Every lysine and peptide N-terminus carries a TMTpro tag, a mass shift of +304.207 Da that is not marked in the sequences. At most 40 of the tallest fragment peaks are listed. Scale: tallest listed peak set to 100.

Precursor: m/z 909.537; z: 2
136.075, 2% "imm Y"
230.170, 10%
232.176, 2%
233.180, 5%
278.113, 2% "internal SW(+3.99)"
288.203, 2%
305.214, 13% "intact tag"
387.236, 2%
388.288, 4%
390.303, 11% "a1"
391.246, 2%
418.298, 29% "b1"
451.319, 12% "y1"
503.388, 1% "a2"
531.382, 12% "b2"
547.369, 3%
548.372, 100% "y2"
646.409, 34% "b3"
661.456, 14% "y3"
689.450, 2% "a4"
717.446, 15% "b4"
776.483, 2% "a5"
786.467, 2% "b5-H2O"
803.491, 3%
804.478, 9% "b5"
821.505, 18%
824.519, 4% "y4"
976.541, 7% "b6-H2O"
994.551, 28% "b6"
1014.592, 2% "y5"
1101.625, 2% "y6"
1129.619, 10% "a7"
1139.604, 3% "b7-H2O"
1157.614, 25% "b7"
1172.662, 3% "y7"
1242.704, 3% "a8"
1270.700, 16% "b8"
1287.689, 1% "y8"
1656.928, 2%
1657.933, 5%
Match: LLDASW(+3.99)YLPK 0.90
Elemental formula: C74[13C]14H138N14[15N]4O22
Calculated monoisotopic mass: 1817.0584 Da
Backbone bonds with an ion: 9 of 9
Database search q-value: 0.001
Protein: 3-mercaptopyruvate sulfurtransferase (Mpst, Q99J99)
Protein's organism: Mus musculus
Residues whose order the peaks leave open: none

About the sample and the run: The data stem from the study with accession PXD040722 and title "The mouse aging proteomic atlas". The biological material was derived from Mus musculus. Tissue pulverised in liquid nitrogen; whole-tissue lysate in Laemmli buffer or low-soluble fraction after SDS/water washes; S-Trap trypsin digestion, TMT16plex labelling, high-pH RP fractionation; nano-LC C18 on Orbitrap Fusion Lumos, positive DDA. Recorded for this sample: strain: C57BL/6J; genotype: wild type; mixed in run: ages 6, 15, 24 and 30 months. The digestion used trypsin. The instrument was Orbitrap Fusion Lumos.